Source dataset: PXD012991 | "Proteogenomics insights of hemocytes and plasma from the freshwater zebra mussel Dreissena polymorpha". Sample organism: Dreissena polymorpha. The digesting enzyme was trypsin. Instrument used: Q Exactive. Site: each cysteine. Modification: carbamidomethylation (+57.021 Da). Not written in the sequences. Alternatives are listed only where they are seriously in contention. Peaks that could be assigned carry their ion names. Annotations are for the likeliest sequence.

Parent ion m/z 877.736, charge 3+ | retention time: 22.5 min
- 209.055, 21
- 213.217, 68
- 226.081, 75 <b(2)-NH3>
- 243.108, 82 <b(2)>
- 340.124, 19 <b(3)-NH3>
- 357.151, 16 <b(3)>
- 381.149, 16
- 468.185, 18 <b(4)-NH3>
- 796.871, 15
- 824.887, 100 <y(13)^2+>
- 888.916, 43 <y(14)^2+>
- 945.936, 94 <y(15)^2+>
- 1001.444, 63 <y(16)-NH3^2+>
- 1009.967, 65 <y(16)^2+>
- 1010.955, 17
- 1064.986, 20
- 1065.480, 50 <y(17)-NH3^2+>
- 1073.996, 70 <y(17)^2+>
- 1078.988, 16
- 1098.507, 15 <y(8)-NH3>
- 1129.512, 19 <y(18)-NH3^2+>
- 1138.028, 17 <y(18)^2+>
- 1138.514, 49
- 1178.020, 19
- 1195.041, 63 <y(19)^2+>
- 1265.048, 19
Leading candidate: NQNQQQNQGGYQQNQQNWNRR
Confidence: high
Alternative assignments: none in contention
PTMs: none; Explained intensity: 76%; Bond coverage: 7 of 20; Protein: Eukaryotic translation initiation factor 3 subunit C (DPMN_006469, A0A9D4MRZ6); Position in protein: 889-909; Organism: Dreissena polymorpha; Precursor neutral mass: 2630.186 Da